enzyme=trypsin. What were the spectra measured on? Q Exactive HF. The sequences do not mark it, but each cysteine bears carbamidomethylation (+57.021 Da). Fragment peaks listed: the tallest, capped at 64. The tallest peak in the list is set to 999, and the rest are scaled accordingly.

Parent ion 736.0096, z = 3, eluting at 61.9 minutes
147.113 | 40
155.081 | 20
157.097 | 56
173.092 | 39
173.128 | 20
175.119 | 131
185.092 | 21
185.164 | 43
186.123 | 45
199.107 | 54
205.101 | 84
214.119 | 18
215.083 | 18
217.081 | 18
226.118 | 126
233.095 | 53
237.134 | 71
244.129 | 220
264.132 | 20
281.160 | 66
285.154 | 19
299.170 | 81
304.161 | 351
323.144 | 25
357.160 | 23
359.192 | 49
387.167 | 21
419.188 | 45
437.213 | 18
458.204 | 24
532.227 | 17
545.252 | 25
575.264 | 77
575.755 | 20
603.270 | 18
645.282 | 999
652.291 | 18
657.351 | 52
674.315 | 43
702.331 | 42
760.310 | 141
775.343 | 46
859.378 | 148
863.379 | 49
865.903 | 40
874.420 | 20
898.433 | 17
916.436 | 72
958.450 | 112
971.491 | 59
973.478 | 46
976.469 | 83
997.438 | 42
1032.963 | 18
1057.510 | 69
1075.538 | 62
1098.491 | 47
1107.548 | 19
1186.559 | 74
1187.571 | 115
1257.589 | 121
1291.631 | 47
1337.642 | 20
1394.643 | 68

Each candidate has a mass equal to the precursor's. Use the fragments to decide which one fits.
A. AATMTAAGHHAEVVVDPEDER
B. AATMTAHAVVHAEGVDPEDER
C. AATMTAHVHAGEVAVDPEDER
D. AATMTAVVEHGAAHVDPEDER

A fits best.

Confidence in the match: confident
Matched peaks: 175.119 = y1 +R | 304.161 = y2 +E | 419.188 = y3 +D | 645.282 = y5 +PE | 323.144 = y5^2 | 760.310 = y6 +D | 859.378 = y7 +V | 958.450 = y8 +V | 1057.510 = y9 +V | 1186.559 = y10 +E | 1257.589 = y11 +A | 1394.643 = y12 +H | 865.903 = y16^2 | 916.436 = y17^2 +T | 244.129 = b3 +AAT | 575.264 = b12^2 | 674.315 = b14^2 +VV | 226.118 = b3-18 | 357.160 = b4-18 | 458.204 = b5-18 | 155.081 = int(AT-18) | 173.092 = int(AT) | 205.101 = int(TM-28) | 215.083 = int(TM-18) | 233.095 = int(TM) | 437.213 = int(HAEV)